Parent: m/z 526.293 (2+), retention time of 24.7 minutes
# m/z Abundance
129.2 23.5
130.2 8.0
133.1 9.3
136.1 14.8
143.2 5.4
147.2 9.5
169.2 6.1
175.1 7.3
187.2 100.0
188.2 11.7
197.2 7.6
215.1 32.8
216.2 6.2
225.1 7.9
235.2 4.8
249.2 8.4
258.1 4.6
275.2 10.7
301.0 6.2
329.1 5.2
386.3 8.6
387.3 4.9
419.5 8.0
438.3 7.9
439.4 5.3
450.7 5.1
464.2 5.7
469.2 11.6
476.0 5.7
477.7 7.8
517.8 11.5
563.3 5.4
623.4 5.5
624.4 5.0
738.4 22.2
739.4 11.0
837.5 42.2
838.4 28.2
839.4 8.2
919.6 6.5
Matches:
1. TLVDNAYKK (confidence 99%)
Mods: none | Formula: C47H78N12O15 | Calculated monoisotopic mass: 1050.5710 Da | Explained intensity: 65% | Backbone bonds with an ion: 7 of 8 | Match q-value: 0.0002
Fragment assignments: 187.2 = a2, 837.5 = y7, 215.1 = b2, 838.4 = y7 13C, 129.2 = y1-H2O, 738.4 = y6, 136.1 = immonium Y, 739.4 = y6 13C, 275.2 = y2, 147.2 = y1, 419.5 = y7++, 438.3 = y3, 197.2 = b2-H2O, 476.0 = y8++, 623.4 = y5

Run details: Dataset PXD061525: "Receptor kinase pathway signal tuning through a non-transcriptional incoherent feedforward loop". The sample is from Arabidopsis thaliana. Sample details: treatment: mock; material: seedlings; time: 2 h treatment; extract: anti-GFP immunoprecipitate, MAKR5 gel band 60-100 kDa. Protease: trypsin. The instrument in this experiment was Orbitrap Fusion. Fragment masses are of low resolution, good to about 0.5 m/z.